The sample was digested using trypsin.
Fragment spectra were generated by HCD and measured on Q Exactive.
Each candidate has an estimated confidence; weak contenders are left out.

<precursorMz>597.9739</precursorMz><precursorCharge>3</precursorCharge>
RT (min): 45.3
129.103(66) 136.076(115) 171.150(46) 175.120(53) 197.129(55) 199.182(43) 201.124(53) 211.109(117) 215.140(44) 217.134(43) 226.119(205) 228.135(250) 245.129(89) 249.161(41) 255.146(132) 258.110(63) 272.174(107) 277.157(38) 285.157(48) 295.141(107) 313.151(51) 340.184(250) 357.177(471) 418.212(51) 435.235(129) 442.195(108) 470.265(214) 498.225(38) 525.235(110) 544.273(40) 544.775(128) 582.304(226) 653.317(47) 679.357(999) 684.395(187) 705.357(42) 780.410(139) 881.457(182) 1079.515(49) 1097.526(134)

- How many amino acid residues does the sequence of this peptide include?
  The peptide has 15 residues.

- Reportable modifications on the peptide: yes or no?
  No, nothing to report.

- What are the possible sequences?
  VQEIPQSETTPFYPR [firm, 99%]

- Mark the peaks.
  Imm-Y (136.076), y1 (175.120), b2-NH3 (211.109), internal PF-CO (217.134), internal PQ (226.119), b2 (228.135), internal PF (245.129), y2-NH3 (255.146), internal QE (258.110), y2 (272.174), internal PQS-H2O (295.141), internal PQS (313.151), y5++ (340.184), b3 (357.177), y3-NH3 (418.212), y3 (435.235), internal PQSE (442.195), b4 (470.265), y4 (582.304), y11-NH3++ (653.317), y5 (679.357), y6 (780.410), y7 (881.457), y9-H2O (1079.515), y9 (1097.526)

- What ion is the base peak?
  Peak at m/z 679.357, assigned y5: the last 5 residues (PFYPR), charge 1+.

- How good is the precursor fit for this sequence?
  The computed m/z is 597.9686; the error is therefore +8.9 ppm.

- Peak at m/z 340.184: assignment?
  The m/z 340.184 peak is y5++, meaning the last 5 residues (PFYPR), charge 2+.

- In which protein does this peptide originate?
  GDP-mannose 4,6 dehydratase (gmd, Q1ZXF7), residues 145 to 159.